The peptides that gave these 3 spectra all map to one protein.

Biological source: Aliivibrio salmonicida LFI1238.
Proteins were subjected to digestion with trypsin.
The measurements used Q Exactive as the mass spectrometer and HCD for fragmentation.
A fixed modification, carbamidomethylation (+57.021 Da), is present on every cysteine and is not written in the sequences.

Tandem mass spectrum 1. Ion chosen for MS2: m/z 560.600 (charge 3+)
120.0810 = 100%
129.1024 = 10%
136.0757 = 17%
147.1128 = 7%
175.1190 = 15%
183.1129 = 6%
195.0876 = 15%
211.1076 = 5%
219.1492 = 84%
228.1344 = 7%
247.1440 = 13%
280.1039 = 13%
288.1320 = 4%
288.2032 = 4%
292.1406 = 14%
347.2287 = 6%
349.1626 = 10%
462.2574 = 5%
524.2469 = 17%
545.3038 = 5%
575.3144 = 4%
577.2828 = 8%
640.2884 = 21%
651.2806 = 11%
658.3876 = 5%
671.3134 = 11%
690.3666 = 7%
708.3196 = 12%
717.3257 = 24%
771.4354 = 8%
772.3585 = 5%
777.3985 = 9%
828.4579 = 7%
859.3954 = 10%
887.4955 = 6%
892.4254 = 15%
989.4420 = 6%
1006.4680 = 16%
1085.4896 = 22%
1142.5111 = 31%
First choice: FVPGHGPESTFGYER
Estimated confidence: firm
Peak assignments: 175.1190 [y1] | 524.2469 [y4] | 671.3134 [y5] | 772.3585 [y6] | 859.3954 [y7] | 1085.4896 [y9] | 1142.5111 [y10] | 640.2884 [y11^2] | 717.3257 [y13^2] | 247.1440 [b2] | 708.3196 [y13-18^2] | 577.2828 [b6-18] | 219.1492 [a2] | 195.0876 [int(GH)] | 292.1406 [int(PGH)] | 349.1626 [int(PGHG)] | 120.0810 [Imm-F] | 136.0757 [Imm-Y]
Apparently also in the isolation window: INDSLDDSLK (2+, m/z 560.28): 147.1128 [y1] | 228.1344 [b2] | 347.2287 [y3] | 462.2574 [y4] | 690.3666 [y6] | 777.3985 [y7] | 892.4254 [y8] | 1006.4680 [y9]

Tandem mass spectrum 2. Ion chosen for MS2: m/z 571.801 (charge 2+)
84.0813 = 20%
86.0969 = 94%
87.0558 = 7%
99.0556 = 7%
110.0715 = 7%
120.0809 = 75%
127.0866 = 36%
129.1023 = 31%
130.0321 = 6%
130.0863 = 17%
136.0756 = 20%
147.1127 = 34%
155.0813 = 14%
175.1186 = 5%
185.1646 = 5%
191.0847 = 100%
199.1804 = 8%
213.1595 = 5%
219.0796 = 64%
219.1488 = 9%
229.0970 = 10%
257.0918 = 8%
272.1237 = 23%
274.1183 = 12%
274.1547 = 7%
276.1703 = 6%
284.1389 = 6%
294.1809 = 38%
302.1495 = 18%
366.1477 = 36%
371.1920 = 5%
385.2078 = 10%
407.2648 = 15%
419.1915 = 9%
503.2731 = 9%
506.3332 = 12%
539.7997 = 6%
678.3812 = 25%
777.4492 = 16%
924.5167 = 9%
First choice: M(+15.99)AFVGDVLFK
Estimated confidence: firm
Peak assignments: 147.1127 [y1] | 294.1809 [y2] | 407.2648 [y3] | 506.3332 [y4] | 678.3812 [y6] | 777.4492 [y7] | 924.5167 [y8] | 219.0796 [b2] | 366.1477 [b3] | 129.1023 [y1-18] | 130.0863 [y1-17] | 276.1703 [y2-18] | 155.0813 [b2-64] | 302.1495 [b3-64] | 191.0847 [a2] | 539.7997 [parent-64^2] | 185.1646 [int(VL-28)] | 213.1595 [int(VL)] | 272.1237 [int(VGD)] | 371.1920 [int(VGDV)] | 385.2078 [int(GDVL)] | 419.1915 [int(FVGD)] | 84.0813 [Imm-K-17] | 86.0969 [Imm-L/I] | 120.0809 [Imm-F]

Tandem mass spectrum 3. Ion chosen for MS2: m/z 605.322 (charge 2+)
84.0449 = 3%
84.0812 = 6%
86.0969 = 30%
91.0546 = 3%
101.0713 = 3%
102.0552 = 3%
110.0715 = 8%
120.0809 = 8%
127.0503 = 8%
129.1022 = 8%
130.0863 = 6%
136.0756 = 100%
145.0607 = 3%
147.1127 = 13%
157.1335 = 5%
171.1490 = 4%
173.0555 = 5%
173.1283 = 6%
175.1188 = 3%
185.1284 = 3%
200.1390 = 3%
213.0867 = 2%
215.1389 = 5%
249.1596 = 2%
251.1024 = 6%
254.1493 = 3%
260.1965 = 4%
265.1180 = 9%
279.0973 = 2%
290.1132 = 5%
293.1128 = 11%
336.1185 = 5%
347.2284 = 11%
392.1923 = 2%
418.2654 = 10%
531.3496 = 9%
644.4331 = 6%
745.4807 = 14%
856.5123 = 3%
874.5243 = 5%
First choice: GDYETLIASIK
Estimated confidence: firm
Peak assignments: 147.1127 [y1] | 260.1965 [y2] | 347.2284 [y3] | 418.2654 [y4] | 531.3496 [y5] | 644.4331 [y6] | 745.4807 [y7] | 874.5243 [y8] | 173.0555 [b2] | 336.1185 [b3] | 129.1022 [y1-18] | 130.0863 [y1-17] | 856.5123 [y8-18] | 145.0607 [a2] | 157.1335 [int(IA-28)] | 185.1284 [int(IA)] | 215.1389 [int(TL)] | 251.1024 [int(DY-28)] | 265.1180 [int(YE-28)] | 279.0973 [int(DY)] | 293.1128 [int(YE)] | 84.0449 [Imm-E-18] | 84.0812 [Imm-K-17] | 86.0969 [Imm-L/I] | 102.0552 [Imm-E] | 136.0756 [Imm-Y]

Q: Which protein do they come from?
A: Metallo-beta-lactamase (VSAL_I1782, B6EN56).

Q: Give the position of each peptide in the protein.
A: MAFVGDVLFK (148-157), GDYETLIASIK (168-178), FVPGHGPESTFGYER (190-204).

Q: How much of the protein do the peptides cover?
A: Sequence coverage is 17% (36 of 217 residues).